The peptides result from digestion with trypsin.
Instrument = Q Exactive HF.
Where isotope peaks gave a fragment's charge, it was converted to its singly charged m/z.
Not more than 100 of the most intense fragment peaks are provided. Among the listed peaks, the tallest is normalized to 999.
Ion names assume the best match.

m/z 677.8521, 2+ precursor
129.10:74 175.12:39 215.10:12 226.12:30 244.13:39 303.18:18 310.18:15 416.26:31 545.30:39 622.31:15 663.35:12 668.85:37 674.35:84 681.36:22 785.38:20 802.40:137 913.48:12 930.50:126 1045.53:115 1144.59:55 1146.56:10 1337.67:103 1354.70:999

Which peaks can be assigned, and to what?
y1 = 175.12, y2 = 303.18, b3 = 310.18, y3 = 416.26, y4 = 545.30, b6-H2O = 663.35, prec-H2O 2+ = 668.85, y5 = 674.35, b6 = 681.36, y6-NH3 = 785.38, y6 = 802.40, y7-NH3 = 913.48, y7 = 930.50, y8 = 1045.53, y9 = 1144.59, prec = 1354.70

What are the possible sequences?
[-17.0265]-QVVDKQEELQR
Conf.: confident